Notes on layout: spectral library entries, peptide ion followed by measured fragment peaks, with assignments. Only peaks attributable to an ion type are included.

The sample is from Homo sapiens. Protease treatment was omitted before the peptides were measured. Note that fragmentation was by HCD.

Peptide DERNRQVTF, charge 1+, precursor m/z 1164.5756
401.179	16	b3
650.363	54	y5
654.296	16	b5-NH3
671.321	24	b5
747.379	32	y6-NH3
764.402	38	y6
903.480	37	y7-NH3
920.497	54	y7
981.484	16	b8-H2O
982.480	53	b8-NH3
999.483	19	b8
1031.521	17	y8-H2O
1032.540	100	y8-NH3
1049.551	117	y8
1146.571	179	parent-H2O
1147.564	999	parent-NH3
Certainty: very high, 99%

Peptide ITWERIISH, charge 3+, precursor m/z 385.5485
110.072	551	imm. H
156.077	999	y1
159.092	122	imm. W
187.144	174	a2
201.123	71	int(IS)
215.137	65	b2
225.098	253	y2-H2O
243.109	359	y2
260.139	142	int(TW-CO)
288.135	113	int(TW)
313.192	59	y5++
377.715	79	y6++
462.245	72	y7-NH3++
470.756	177	y7++
472.230	63	int(WER)
521.277	213	y8++
573.279	163	int(TWER)
658.366	96	a5
686.369	140	b5
736.415	79	y6-H2O
737.391	59	y6-NH3
754.423	227	y6
771.451	137	a6
799.449	172	b6
940.498	76	y7
Certainty: very high, 99%